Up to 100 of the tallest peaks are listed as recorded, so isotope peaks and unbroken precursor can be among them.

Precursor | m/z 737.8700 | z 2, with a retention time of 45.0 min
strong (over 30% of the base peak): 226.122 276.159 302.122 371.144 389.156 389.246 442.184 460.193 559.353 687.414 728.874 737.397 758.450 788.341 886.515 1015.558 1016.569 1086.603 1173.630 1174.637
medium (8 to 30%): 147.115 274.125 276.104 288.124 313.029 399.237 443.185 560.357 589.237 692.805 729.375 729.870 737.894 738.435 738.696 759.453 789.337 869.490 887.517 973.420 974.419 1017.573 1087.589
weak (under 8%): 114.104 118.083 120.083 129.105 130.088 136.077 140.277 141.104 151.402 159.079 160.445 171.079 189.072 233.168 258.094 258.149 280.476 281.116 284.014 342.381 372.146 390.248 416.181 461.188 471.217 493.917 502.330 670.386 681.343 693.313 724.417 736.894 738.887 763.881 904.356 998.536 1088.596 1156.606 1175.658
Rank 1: (+42.01)-AGMSAEQAQGLLEK (99%)
Modifications: acetylation on the N-terminus
Monoisotopic mass: 1473.7133 Da
From protein: Glutathione S-transferase kappa 1 (GSTK1, Q9Y2Q3)
Protein positions: 145-158
Residues the ladder does not order: A1-G2
Labelled peaks:
1173.630 y11
302.122 b3
1015.558 y9
442.184 b5-18
559.353 y5
389.246 y3
758.450 y7
389.156 b4
1086.603 y10
371.144 b4-18
886.515 y8
1174.637 y11+i
687.414 y6
788.341 b8
1016.569 y9+i
276.159 y2
728.874 precursor-18^2
460.193 b5
147.115 y1
589.237 b6
759.453 y7+i
887.517 y8+i
869.490 y8-17
443.185 b5-18+i
973.420 b10
729.375 precursor-18^2+i
974.419 b10+i
560.357 y5+i
276.104 internal-GMS
288.124 internal-SAE
1017.573 y9+2i
274.125 a3
729.870 precursor-18^2+2i
258.149 y2-18
502.330 y4
1156.606 y11-17
390.248 y3+i
670.386 y6-17
998.536 y9-17
159.079 internal-SA
258.094 internal-GMS-18
416.181 internal-SAEQ
130.088 y1-17
171.079 b2
189.072 internal-GM
372.146 b4-18+i
129.105 y1-18

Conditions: Species: Homo sapiens. Enzyme: trypsin. Peptide fragmentation: HCD.